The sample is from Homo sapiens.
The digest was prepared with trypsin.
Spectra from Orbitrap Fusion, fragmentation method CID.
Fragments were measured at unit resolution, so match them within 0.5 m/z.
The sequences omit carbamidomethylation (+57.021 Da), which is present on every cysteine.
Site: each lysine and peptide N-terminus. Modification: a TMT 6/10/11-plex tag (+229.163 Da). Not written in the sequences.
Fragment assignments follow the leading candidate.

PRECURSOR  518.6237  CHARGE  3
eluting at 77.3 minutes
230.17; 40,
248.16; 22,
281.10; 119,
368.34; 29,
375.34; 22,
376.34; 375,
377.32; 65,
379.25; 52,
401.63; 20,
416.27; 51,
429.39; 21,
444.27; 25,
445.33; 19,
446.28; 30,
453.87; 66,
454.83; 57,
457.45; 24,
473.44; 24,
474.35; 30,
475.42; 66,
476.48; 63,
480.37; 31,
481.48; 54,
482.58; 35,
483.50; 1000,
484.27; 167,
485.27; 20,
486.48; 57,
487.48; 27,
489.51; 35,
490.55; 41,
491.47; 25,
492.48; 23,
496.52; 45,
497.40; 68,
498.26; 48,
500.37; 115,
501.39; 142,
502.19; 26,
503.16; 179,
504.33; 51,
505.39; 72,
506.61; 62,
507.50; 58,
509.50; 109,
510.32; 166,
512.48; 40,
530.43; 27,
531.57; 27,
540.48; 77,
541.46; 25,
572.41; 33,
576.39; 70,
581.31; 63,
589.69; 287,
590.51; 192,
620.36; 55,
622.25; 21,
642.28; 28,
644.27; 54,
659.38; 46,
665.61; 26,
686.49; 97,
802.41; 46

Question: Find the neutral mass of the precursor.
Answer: Neutral mass: 1552.849 Da; formula: (m/z − 1.00728) × 3.

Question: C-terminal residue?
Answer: Lysine (K).

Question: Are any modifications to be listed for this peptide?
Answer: No modification to report.

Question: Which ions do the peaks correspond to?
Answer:
b7++ 483.50
y1 376.34
b9++ or y3 589.69
b4 576.39
y1 13C 377.32
b6 802.41

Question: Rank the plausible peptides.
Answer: GTSTPEYNVK
How sure: confident, 98%

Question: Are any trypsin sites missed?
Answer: No.

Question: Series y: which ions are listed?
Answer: y1.